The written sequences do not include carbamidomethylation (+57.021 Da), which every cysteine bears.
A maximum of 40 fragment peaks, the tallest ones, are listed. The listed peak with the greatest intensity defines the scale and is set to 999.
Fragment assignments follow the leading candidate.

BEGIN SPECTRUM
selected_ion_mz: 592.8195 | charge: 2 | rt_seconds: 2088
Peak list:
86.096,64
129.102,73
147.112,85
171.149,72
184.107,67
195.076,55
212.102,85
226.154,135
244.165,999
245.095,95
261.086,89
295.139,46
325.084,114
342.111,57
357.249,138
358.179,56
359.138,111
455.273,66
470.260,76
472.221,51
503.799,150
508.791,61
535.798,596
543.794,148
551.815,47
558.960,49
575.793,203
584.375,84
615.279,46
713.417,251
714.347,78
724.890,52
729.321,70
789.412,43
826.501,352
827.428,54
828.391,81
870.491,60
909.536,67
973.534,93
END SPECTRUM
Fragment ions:
147.112  y1 +K
244.165  y2 +P
357.249  y3 +L
584.375  y5 +QV
713.417  y6 +E
826.501  y7 +I
973.534  y8 +M[Oxidation]
535.798  y9^2+ +P
212.102  b2 +NP
359.138  b3 +M[Oxidation]
472.221  b4 +I
729.321  b6 +EQ
828.391  b7 +V
129.102  y1-18
226.154  y2-18
909.536  y8-64
503.799  y9-64^2+
195.076  b2-17
295.139  b3-64
342.111  b3-17
184.107  a2
245.095  int(PM[Oxidation])
358.179  int(PM[Oxidation]I)
470.260  int(IEQV)
615.279  int(PM[Oxidation]IEQ)
714.347  int(PM[Oxidation]IEQV)
86.096  imm L/I
Peptide: NPM[Oxidation]IEQVLPK
Probability correct: 99%
PTMs: oxidation on M3
Elemental formula: C52H89N13O16S
Share of listed intensity explained: 79%
Bonds covered: 9 of 9
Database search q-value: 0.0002

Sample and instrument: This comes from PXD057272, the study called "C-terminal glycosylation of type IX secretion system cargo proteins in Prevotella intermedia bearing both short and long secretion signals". This one is from Prevotella intermedia ATCC 25611 = DSM 20706. Recorded for this sample: strain: ATCC 25611; medium: brain-heart infusion and tryptic soy broth with hemin, vitamin K and cysteine; time: 24 h growth. Proteolytic enzyme: trypsin. Peptides were fragmented with HCD and the spectra were recorded on Orbitrap Fusion Lumos.